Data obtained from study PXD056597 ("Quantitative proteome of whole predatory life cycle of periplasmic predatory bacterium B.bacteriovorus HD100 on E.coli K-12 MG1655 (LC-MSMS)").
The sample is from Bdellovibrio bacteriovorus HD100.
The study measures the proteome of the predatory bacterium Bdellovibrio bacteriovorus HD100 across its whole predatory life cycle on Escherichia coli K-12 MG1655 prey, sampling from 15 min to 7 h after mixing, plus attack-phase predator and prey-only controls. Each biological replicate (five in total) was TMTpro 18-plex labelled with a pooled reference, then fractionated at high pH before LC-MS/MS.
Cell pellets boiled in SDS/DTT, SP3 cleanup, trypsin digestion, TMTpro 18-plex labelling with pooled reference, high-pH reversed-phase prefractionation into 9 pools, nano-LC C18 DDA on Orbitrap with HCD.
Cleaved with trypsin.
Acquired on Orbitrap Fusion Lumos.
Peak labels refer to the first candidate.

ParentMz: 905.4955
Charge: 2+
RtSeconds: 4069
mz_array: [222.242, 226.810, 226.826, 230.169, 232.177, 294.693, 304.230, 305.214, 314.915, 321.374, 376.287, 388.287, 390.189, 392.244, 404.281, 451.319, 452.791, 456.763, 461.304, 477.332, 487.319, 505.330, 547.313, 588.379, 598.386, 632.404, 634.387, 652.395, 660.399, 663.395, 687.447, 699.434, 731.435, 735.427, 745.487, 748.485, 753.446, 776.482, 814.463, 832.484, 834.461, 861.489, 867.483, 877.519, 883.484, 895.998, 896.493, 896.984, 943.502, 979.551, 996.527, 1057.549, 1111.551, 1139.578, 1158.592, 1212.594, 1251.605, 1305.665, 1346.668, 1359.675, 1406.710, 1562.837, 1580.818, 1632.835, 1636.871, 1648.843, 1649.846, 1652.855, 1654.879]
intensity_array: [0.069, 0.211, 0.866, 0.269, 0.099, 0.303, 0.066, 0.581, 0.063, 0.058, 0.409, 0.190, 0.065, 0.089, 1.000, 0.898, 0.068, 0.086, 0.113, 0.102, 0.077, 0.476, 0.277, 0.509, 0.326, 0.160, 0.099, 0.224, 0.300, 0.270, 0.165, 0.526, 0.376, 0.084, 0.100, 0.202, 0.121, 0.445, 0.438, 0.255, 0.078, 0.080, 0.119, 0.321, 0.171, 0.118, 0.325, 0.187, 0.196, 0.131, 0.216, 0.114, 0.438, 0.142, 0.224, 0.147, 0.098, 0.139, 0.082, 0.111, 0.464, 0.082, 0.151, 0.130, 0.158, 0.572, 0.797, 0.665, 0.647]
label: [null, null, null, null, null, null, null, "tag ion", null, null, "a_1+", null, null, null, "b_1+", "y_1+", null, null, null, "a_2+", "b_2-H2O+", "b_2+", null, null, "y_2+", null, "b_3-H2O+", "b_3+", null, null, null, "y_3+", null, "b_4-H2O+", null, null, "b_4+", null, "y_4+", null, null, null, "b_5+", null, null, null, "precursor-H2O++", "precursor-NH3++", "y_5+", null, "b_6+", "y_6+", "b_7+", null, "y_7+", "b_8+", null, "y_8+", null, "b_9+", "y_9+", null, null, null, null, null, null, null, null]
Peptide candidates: {"[TMTpro]-VTFTNEDTFK[TMTpro]": "secure"}
PTMs: a TMTpro tag on the N-terminus and a TMTpro tag on K10; Formula: C70[13C]14H130N14[15N]4O25; Intensity explained: 44%; Cleavages seen: 9 of 9; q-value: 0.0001; Protein: Prolyl oligopeptidase family protein (Bd3466, Q6MHS4); Protein's organism: Bdellovibrio bacteriovorus